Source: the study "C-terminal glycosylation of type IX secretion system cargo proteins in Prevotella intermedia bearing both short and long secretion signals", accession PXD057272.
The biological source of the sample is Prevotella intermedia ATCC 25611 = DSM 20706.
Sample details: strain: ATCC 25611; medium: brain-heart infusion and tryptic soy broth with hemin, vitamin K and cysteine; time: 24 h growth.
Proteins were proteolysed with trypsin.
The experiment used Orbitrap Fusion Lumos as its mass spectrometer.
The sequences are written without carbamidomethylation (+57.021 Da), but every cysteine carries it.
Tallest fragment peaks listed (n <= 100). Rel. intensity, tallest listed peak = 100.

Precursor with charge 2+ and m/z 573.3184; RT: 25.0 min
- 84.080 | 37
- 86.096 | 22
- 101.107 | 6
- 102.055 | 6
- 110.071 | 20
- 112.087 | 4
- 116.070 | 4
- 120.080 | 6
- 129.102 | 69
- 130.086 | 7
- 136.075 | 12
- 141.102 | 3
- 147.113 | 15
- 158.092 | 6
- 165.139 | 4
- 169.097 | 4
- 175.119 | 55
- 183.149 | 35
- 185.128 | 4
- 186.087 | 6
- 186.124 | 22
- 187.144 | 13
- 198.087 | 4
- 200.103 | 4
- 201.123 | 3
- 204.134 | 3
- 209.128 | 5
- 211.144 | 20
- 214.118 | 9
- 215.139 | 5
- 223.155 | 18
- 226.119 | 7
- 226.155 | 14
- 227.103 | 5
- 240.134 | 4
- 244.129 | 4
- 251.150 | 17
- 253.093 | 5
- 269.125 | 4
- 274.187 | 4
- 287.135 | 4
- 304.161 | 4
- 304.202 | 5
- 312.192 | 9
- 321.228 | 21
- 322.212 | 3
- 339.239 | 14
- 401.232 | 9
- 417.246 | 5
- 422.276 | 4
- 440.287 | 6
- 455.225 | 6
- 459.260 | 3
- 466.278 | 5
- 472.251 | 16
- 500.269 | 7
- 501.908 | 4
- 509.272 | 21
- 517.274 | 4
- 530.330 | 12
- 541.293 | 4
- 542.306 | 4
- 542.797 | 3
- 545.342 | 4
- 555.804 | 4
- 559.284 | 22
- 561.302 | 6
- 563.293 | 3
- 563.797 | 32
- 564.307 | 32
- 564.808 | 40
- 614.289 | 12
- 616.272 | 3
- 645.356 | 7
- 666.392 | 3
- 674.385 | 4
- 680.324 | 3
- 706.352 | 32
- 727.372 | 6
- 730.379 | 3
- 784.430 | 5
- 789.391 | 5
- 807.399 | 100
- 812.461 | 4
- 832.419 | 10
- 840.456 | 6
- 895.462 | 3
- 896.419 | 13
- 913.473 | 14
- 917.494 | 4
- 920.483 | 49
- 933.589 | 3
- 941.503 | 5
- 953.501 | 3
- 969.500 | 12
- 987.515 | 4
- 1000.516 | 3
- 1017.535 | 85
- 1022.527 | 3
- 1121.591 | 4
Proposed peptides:
1. KPISFTPAER (very high, 99%)
PTMs: none | Molecular formula: C52H84N14O15 | Precursor mass error: -1.6 ppm | Backbone bonds with an ion: 6 of 9 | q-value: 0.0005 | Observed mass: 1144.622 Da | Residues the ladder does not order: S4-T6, P7-A8
Peak assignments: 84.080 -> K-NH3 immonium | 86.096 -> L/I immonium | 101.107 -> a(1) | 102.055 -> E immonium | 112.087 -> R-NH3 immonium | 120.080 -> F immonium | 141.102 -> internal PA-CO | 158.092 -> y(1)-NH3 | 169.097 -> internal PA | 175.119 -> y(1) | 183.149 -> internal PI-CO | 201.123 -> internal IS | 209.128 -> b(2)-NH3 | 211.144 -> internal PI | 226.155 -> b(2) | 287.135 -> y(2)-NH3 | 304.161 -> y(2) | 321.228 -> b(3)-H2O | 322.212 -> b(3)-NH3 | 339.239 -> b(3) | 455.225 -> y(4)-NH3 | 472.251 -> y(4) | 500.269 -> y(9)-H2O^2 | 509.272 -> y(9)^2 | 564.808 -> p-NH3^2 | 674.385 -> b(6) | 789.391 -> y(7)-H2O | 807.399 -> y(7) | 920.483 -> y(8) | 953.501 -> b(9)-H2O | 1000.516 -> y(9)-NH3 | 1017.535 -> y(9)